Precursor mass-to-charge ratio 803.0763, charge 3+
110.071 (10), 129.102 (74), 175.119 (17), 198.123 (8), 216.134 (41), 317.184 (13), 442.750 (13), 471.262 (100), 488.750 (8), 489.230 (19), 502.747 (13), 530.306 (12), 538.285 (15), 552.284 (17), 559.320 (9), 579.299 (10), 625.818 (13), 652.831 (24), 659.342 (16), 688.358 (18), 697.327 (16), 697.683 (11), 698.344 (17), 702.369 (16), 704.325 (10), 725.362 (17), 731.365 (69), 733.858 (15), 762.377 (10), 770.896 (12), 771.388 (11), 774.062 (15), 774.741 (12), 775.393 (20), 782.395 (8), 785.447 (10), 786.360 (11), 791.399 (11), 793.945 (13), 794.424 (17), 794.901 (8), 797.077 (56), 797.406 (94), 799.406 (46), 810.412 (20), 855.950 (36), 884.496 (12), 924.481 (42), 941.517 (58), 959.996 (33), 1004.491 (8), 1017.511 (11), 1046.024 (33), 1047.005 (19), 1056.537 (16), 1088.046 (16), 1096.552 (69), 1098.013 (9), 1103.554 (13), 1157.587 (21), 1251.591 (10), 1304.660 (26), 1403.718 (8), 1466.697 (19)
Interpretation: SKTGDAHLGHVFTDGPKEQGGLR
Confidence: confident, 99%
Not ruled out: none close
Mods: none | Calculated monoisotopic mass: 2406.2040 Da | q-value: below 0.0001
Matched peaks: 110.071 (imm H) | 175.119 (y1) | 198.123 (b2-H2O) | 216.134 (b2) | 317.184 (b3) | 442.750 (y8++) | 471.262 (y9++) | 489.230 (b5) | 502.747 (b10++) | 530.306 (y5) | 552.284 (b11++) | 579.299 (y11++) | 625.818 (b12++) | 652.831 (y12++) | 659.342 (y6) | 697.327 (b7) | 697.683 (y20+++) | 702.369 (y13++) | 731.365 (y21+++) | 733.858 (b14++) | 770.896 (y14++) | 774.062 (y22+++) | 797.077 (precursor-H2O+++) | 797.406 (precursor-NH3+++) | 799.406 (y15++) | 810.412 (b8) | 855.950 (y16++) | 884.496 (y8) | 924.481 (y17++) | 941.517 (y9) | 959.996 (y18++) | 1004.491 (b10) | 1017.511 (y19++) | 1046.024 (y20++) | 1056.537 (y10) | 1088.046 (y21-NH3++) | 1096.552 (y21++) | 1103.554 (b11) | 1157.587 (y11) | 1304.660 (y12) | 1403.718 (y13) | 1466.697 (b14)

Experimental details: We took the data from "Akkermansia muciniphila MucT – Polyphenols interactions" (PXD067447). The sample was prepared from Akkermansia muciniphila ATCC BAA-835. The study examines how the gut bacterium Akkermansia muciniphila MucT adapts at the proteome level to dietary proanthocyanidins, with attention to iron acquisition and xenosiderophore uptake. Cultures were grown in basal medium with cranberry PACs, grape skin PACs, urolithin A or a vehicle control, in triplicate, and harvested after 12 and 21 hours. Experimental condition: strain: MucT (ATCC BAA-835); material: cells; medium: basal medium; treatment: vehicle control; time: 21 h. Protease: trypsin. How were the spectra acquired? On Orbitrap Exploris 480, using HCD.